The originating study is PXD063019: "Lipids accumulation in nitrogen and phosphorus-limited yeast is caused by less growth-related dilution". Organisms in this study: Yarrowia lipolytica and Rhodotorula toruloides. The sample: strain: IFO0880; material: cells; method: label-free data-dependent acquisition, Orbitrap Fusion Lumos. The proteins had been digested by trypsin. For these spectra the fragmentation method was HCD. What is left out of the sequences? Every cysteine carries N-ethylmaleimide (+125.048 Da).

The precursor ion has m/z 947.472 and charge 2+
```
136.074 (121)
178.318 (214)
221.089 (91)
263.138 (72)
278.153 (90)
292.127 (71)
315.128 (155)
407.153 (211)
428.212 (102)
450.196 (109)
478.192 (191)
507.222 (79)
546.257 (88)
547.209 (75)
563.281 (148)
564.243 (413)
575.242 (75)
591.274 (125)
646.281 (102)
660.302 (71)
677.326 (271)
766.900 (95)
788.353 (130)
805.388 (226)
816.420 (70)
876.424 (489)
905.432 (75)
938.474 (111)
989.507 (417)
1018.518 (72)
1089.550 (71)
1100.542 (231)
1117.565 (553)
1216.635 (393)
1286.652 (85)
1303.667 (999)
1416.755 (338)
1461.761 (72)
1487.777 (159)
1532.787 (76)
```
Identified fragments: 278.15 = y2+, 507.22 = y4+, 564.24 = y5+, 677.33 = y6+, 805.39 = y7+, 876.42 = y8+, 989.51 = y9+, 1117.57 = y10+, 1216.64 = y11+, 1303.67 = y12+, 1416.76 = y13+, 1487.78 = y14+, 221.09 = b2+, 292.13 = b3+, 407.15 = b4+, 478.19 = b5+, 591.27 = b6+, 905.43 = b9+, 1018.52 = b10+, 1089.55 = b11+, 547.21 = y5-NH3+, 788.35 = y7-NH3+, 1100.54 = y10-NH3+, 1286.65 = y12-NH3+, 660.30 = b7-H2O+, 450.20 = a5+, 563.28 = a6+, 938.47 = parent-H2O++, 315.13 = int. GADA, 136.07 = immonium Y
Suggested sequence: YGADALSVQLAQIGNDMK (99%)
Elemental formula: C81H132N22O28S
Theoretical neutral mass: 1892.9302 Da
Explained intensity: 87%
Backbone bonds with an ion: 14 of 17
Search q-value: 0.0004
Measured neutral mass: 1892.929 Da
Order taken from the database: Y1-G2, N15-D16, M17-K18